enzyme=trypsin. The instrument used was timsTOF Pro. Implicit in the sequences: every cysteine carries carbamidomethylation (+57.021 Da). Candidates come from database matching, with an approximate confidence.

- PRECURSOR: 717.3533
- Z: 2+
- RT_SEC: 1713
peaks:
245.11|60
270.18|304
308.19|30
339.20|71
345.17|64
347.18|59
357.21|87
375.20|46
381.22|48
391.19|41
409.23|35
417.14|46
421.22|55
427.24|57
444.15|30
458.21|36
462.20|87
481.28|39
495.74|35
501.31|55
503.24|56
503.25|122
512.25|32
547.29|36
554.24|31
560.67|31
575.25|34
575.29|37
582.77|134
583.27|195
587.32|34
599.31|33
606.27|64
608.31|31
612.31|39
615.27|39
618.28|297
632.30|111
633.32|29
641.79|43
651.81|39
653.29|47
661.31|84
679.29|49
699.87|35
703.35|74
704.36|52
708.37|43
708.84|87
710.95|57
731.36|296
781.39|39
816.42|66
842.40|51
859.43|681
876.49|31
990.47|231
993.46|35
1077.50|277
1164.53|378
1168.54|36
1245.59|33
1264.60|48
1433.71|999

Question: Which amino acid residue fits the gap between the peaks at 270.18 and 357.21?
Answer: With a residue mass of 87.03, serine (S) matches the gap of 87.03.

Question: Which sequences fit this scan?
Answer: LGVSSMQLDQAER (confidence 0.99)

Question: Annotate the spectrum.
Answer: 270.18 = b3; 339.20 = b4-H2O; 357.21 = b4; 375.20 = y3; 421.22 = y7-H2O++; 495.74 = y8++; 503.25 = y4; 547.29 = a6; 575.29 = b6; 582.77 = y10++; 618.28 = y5; 632.30 = y11++; 651.81 = y12-H2O++; 703.35 = b7; 708.84 = p-NH3++; 731.36 = y6; 816.42 = b8; 842.40 = y7-NH3; 859.43 = y7; 990.47 = y8; 1077.50 = y9; 1164.53 = y10; 1245.59 = y11-H2O; 1433.71 = p